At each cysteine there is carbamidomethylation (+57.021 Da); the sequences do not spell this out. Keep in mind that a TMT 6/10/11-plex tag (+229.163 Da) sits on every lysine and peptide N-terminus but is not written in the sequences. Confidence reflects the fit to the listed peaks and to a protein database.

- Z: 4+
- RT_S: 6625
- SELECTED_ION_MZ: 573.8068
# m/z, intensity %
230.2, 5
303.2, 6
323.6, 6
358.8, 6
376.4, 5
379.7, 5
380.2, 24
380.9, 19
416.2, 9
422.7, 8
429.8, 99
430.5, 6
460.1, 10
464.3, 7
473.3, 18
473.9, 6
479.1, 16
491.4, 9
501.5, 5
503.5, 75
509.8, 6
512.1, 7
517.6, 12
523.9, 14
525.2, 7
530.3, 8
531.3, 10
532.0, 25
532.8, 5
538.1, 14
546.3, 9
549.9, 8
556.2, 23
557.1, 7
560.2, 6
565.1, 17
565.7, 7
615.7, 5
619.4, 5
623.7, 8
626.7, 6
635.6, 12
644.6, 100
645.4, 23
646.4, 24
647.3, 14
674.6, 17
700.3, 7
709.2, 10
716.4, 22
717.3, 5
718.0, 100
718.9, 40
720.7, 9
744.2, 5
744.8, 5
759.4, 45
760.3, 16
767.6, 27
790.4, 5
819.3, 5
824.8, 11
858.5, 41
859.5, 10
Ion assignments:
  303.2 y(2)+ +QR
  416.2 y(3)+ +L
  531.3 y(4)+ +D
  645.4 y(5)+ +N
  716.4 y(6)+ +A
  358.8 y(6)++
  422.7 y(8)++ +GA
  473.3 y(9)++ +T
  523.9 y(10)++ +T
  644.6 y(13)++ +GAI
  718.0 y(14)++ +F
  767.6 y(15)++ +V
  646.4 b(4)+
  759.4 b(5)+ +I
  858.5 b(6)+ +V
  429.8 b(6)++
  503.5 b(7)++ +F
  674.6 b(11)++
  824.8 b(15)++
  717.3 y(6)+ M+1
  760.3 b(5)+ M+1
  859.5 b(6)+ M+1
Suggested sequence: SAEEIVFGAITTGAANDLQR (0.99)
Chemical formula: C96[13C]4H163N26[15N]O34
Precursor error: +0.9 ppm
Explained intensity: 62%
Protein: ATP-dependent zinc metalloprotease FtsH (ftsH, B1X3R4)
Protein positions: 496-515
Order not fixed by the main ion series: S1-E4, G8-I10, G13-A14, Q19-R20

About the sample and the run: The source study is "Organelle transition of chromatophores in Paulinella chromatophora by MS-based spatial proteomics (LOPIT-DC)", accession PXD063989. The sample was taken from Paulinella chromatophora. Spatial proteomics (LOPIT-DC) of the amoeba Paulinella chromatophora to map protein localisation, including the recently acquired photosynthetic chromatophore organelle. Four independent cultures were lysed and fractionated by differential ultracentrifugation into 10 fractions plus whole cell lysate, which were TMT-labelled and pooled per replicate. Bead-beating lysis, differential centrifugation into 10 fractions plus lysate; protein aggregation capture with trypsin digestion; TMT 11-plex labelling and pooling; 8 peptide fractions by BioSPE PepFrac tips; Orbitrap Fusion Lumos. Sample conditions: material: cells; channels: 10 differential centrifugation fractions plus whole cell lysate. The protein sample was treated with trypsin for digestion. The measurements used Orbitrap Fusion Lumos as the mass spectrometer and CID for fragmentation. Fragment masses are of low resolution, good to about 0.5 m/z.